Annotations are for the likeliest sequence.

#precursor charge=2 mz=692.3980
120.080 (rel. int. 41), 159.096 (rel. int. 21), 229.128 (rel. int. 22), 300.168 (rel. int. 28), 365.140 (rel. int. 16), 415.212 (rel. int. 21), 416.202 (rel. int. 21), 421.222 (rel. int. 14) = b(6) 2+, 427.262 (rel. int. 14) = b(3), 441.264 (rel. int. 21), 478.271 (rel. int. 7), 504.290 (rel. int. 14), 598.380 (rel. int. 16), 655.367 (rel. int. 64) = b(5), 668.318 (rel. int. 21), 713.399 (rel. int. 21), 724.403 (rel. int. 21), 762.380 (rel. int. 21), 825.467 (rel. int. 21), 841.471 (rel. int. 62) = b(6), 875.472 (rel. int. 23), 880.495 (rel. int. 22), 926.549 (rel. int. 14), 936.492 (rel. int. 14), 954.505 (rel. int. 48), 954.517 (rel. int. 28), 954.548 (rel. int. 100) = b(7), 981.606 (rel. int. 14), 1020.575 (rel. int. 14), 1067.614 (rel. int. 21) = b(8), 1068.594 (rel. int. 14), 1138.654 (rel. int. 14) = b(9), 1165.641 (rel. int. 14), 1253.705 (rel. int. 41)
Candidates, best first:
1. [Carbamidomethyl]-KQLLDWLLANL [0.60]
2. something else [0.40]

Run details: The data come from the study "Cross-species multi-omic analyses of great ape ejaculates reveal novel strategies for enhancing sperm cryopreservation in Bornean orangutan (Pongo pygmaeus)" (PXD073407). The study's record names Pan troglodytes and Pongo pygmaeus. Sample conditions: material: sperm cells. Enzyme: trypsin. Spectra were acquired on Orbitrap Fusion.